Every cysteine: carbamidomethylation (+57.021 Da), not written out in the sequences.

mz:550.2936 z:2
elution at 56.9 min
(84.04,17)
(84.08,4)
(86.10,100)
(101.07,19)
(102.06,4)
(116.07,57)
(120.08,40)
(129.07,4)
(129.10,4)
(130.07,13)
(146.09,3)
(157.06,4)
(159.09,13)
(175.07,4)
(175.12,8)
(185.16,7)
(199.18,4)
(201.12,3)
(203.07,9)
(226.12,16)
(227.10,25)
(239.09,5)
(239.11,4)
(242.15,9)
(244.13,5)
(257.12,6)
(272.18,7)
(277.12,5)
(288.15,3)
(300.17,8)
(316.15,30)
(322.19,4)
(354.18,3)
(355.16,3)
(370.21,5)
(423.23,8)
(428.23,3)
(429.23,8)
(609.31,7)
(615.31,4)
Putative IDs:
- SDLLWLQQP | 99%
Monoisotopic mass: 1098.5710 Da | Mass error: +1.5 ppm | Source protein: Phosphohistidine phosphatase SixA (VSAL_I2165, B6EII0) | Organism: Aliivibrio salmonicida | Measured neutral mass: 1098.573 Da
Marked peaks:
* 116.07 = y1
* 244.13 = y2
* 203.07 = b2
* 316.15 = b3
* 429.23 = b4
* 615.31 = b5
* 226.12 = y2-H2O
* 227.10 = y2-NH3
* 354.18 = y3-H2O
* 355.16 = y3-NH3
* 175.07 = a2
* 288.15 = a3
* 242.15 = int. LQ
* 257.12 = int. QQ
* 272.18 = int. LW-CO
* 300.17 = int. LW
* 370.21 = int. LQQ
* 428.23 = int. WLQ
* 84.04 = immonium Q-NH3
* 86.10 = immonium L/I
* 101.07 = immonium Q
* 159.09 = immonium W

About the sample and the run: Source species: Aliivibrio salmonicida LFI1238. Experimental condition: strain: LFI1238; medium: minimal medium with 1% beta-chitin as sole carbon source; time: mid-exponential phase. Protein digestion was performed with trypsin. MS/MS on Q Exactive, fragmentation by HCD.